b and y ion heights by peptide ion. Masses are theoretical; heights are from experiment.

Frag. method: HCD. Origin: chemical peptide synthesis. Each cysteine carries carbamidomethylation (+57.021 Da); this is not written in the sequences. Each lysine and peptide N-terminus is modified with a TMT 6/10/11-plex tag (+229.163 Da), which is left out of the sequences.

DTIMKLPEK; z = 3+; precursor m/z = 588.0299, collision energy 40
301.689 ; intensité 3 (y_3^2)
345.197 ; intensité 26 (b_1)
376.276 ; intensité 37 (y_1)
446.245 ; intensité 23 (b_2)
505.318 ; intensité 8 (y_2)
524.317 ; intensité 48 (b_5^2)
536.860 ; intensité 6 (y_5^2)
559.329 ; intensité 21 (b_3)
580.859 ; intensité 36 (b_6^2)
602.371 ; intensité 100 (y_3)
658.922 ; intensité 5 (y_7^2)
690.369 ; intensité 13 (b_4)
693.907 ; intensité 8 (b_8^2)
709.446 ; intensité 16 (y_8^2)
715.455 ; intensité 20 (y_4)
1047.627 ; intensité 4 (b_5)
1160.711 ; intensité 2 (b_6)

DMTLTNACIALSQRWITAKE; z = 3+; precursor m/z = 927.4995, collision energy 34
148.060 ; intensité 8 (y_1)
345.197 ; intensité 100 (b_1)
476.238 ; intensité 32 (b_2)
505.318 ; intensité 28 (y_2)
576.355 ; intensité 24 (y_3)
577.285 ; intensité 36 (b_3)
677.403 ; intensité 32 (y_4)
690.369 ; intensité 36 (b_4)
766.443 ; intensité 12 (y_11^2)
790.487 ; intensité 20 (y_5)
902.966 ; intensité 20 (b_14^2)
905.460 ; intensité 24 (b_6)
995.541 ; intensité 12 (y_15^2)
1046.065 ; intensité 16 (y_16^2)
1102.607 ; intensité 16 (y_17^2)
1136.528 ; intensité 16 (b_8)
1153.130 ; intensité 16 (y_18^2)
1218.651 ; intensité 12 (y_19^2)
1320.649 ; intensité 12 (b_10)

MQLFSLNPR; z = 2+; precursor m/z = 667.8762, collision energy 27
175.119 ; intensité 47 (y_1)
272.172 ; intensité 77 (y_2)
361.211 ; intensité 100 (b_1)
386.215 ; intensité 17 (y_3)
489.269 ; intensité 59 (b_2)
499.299 ; intensité 11 (y_4)
586.331 ; intensité 22 (y_5)
602.353 ; intensité 42 (b_3)
733.399 ; intensité 41 (y_6)
749.422 ; intensité 34 (b_4)
836.454 ; intensité 30 (b_5)
846.483 ; intensité 34 (y_7)
949.538 ; intensité 23 (b_6)
974.542 ; intensité 61 (y_8)
1063.581 ; intensité 72 (b_7)

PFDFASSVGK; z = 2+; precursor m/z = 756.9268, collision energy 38
327.223 ; intensité 3 (b_1)
376.276 ; intensité 22 (y_1)
433.297 ; intensité 45 (y_2)
474.291 ; intensité 16 (b_2)
532.366 ; intensité 17 (y_3)
589.318 ; intensité 100 (b_3)
619.398 ; intensité 17 (y_4)
706.430 ; intensité 26 (y_5)
736.387 ; intensité 16 (b_4)
777.467 ; intensité 18 (y_6)
807.424 ; intensité 15 (b_5)
894.456 ; intensité 9 (b_6)
924.535 ; intensité 31 (y_7)
981.488 ; intensité 8 (b_7)
1039.562 ; intensité 6 (y_8)
1080.556 ; intensité 4 (b_8)
1137.578 ; intensité 3 (b_9)
1186.631 ; intensité 3 (y_9)